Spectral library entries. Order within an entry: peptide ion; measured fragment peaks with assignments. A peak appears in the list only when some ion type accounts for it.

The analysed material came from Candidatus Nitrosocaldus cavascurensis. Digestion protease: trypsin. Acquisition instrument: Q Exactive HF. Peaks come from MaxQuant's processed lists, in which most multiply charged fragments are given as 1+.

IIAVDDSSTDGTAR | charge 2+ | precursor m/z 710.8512
143.1178 ... 139 internal-AV-CO
171.1128 ... 91 internal-AV
175.1190 ... 143 y1
185.1284 ... 60 internal-IA
199.1805 ... 808 a2
227.1753 ... 619 b2
286.1389 ... 32 internal-AVD
298.2123 ... 516 b3
404.2249 ... 313 y4
519.2520 ... 34 y5
620.3008 ... 53 y6
707.3310 ... 140 y7
794.3641 ... 321 y8
909.3897 ... 285 y9
1024.4163 ... 886 y10
1123.4855 ... 437 y11
1176.5063 ... 35 y12-H2O
1194.5225 ... 999 y12
1307.6033 ... 54 y13
Match confidence: confident

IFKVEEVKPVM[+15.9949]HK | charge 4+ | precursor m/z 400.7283
120.0808 ... 272 Imm-F
129.1022 ... 999 y1-H2O
130.0860 ... 39 y1-NH3
147.1126 ... 70 y1
233.1646 ... 52 a2
266.1613 ... 25 y2-H2O
284.1719 ... 48 y2
344.1642 ... 30 internal-PVM[+15.9949]
358.1602 ... 127 internal-VEE
367.2085 ... 21 y3-CH4SO
375.2385 ... 59 internal-FKV
431.2071 ... 25 y3
447.2515 ... 29 y11+++
457.2274 ... 40 internal-VEEV
481.2235 ... 19 internal-PVM[+15.9949]H
492.2722 ... 13 y8++
530.2744 ... 18 y4
563.3296 ... 156 y5-CH4SO
627.3271 ... 464 y5
661.3722 ... 18 y11-H2O++
661.8636 ... 13 y11-NH3++
691.4242 ... 19 y6-CH4SO
755.4232 ... 67 y6
854.4935 ... 50 y7
965.5242 ... 38 y8-H2O
983.5388 ... 12 y8
1048.5801 ... 31 y9-CH4SO
1094.5654 ... 74 y9-H2O
1112.5754 ... 99 y9
1193.6320 ... 115 y10-H2O
1211.6432 ... 348 y10
1275.7410 ... 47 y11-CH4SO
1322.7227 ... 42 y11-NH3
1339.7366 ... 74 y11
1422.8093 ... 67 y12-CH4SO
1468.7930 ... 40 y12-H2O
1486.8066 ... 155 y12
Match confidence: confident